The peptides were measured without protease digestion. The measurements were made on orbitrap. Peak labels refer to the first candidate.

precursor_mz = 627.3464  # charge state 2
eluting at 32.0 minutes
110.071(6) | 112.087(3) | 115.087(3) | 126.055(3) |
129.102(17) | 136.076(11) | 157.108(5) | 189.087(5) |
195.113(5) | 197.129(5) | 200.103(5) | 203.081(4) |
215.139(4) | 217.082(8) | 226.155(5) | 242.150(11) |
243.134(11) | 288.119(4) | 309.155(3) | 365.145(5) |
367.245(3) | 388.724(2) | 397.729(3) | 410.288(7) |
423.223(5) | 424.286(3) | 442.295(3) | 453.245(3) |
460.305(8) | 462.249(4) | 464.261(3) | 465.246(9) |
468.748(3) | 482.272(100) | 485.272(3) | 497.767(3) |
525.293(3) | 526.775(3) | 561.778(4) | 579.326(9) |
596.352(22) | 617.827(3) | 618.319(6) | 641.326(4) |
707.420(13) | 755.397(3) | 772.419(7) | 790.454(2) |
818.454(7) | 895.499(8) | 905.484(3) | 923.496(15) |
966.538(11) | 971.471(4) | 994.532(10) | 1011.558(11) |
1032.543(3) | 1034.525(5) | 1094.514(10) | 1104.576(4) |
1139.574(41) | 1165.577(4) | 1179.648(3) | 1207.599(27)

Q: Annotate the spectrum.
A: 482.27 -> b4, 923.50 -> b8, 707.42 -> b6, 242.15 -> y2-H2O, 966.54 -> a9, 243.13 -> y2-NH3, 994.53 -> b9, 579.33 -> b5, 465.25 -> b4-NH3, 895.50 -> a8, 772.42 -> y7, 423.22 -> int PLDP, 1104.58 -> b10-H2O, 641.33 -> int PKSEAQ, 462.25 -> b8++, 288.12 -> int SEA, 905.48 -> b8-H2O, 112.09 -> immonium R-NH3, 367.25 -> b3, 453.25 -> b8-H2O++, 464.26 -> b4-H2O, 397.73 -> b7++, 497.77 -> b9++, 755.40 -> y7-NH3, 388.72 -> b7-H2O++

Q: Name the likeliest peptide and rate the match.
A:
1. RPLDPKSEAQL | 99%

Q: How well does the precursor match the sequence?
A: The calculated m/z equals 627.3461; accordingly, the error equals +0.6 ppm.

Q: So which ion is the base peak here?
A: The signal at m/z 482.272 is annotated b4: the first 4 residues (RPLD), charge 1+.

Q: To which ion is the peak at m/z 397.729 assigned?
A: m/z 397.729 is identified as b7++, representing the first 7 residues (RPLDPKS), charge 2+.